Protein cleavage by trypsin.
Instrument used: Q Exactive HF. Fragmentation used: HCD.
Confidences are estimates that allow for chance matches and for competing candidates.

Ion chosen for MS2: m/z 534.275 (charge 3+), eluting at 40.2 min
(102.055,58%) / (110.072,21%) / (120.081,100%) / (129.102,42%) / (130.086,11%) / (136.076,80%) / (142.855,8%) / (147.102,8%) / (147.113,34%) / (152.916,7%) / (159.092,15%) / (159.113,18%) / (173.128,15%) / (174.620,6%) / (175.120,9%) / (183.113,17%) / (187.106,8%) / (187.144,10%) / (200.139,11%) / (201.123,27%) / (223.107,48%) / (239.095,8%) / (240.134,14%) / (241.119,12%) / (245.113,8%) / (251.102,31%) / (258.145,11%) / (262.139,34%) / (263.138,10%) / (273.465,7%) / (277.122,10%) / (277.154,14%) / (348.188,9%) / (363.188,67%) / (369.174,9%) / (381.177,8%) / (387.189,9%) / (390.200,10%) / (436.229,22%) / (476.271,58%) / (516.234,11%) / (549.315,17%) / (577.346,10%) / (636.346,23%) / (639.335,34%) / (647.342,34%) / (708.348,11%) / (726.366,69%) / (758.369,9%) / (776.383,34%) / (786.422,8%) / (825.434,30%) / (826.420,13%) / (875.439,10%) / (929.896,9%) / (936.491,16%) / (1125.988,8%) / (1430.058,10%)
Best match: KEEFLEVSYLTDK, high, 99%
Modified residues: none
Bond coverage: 10 of 12
Matched peaks: y1 = 147.113, y2 = 262.139, y3 = 363.188, y4 = 476.271, y5 = 639.335, y6 = 726.366, y7 = 825.434, b2 = 258.145, b3 = 387.189, b5 = 647.342, b6 = 776.383, y1-H2O = 129.102, y1-NH3 = 130.086, y2-NH3 = 245.113, b2-H2O = 240.134, b2-NH3 = 241.119, b3-H2O = 369.174, b6-H2O = 758.369, VS-CO internal = 159.113, VS internal = 187.106, SY-CO internal = 223.107, SY internal = 251.102, YL internal = 277.154, EFL internal = 390.200, immonium E = 102.055, immonium F = 120.081, immonium Y = 136.076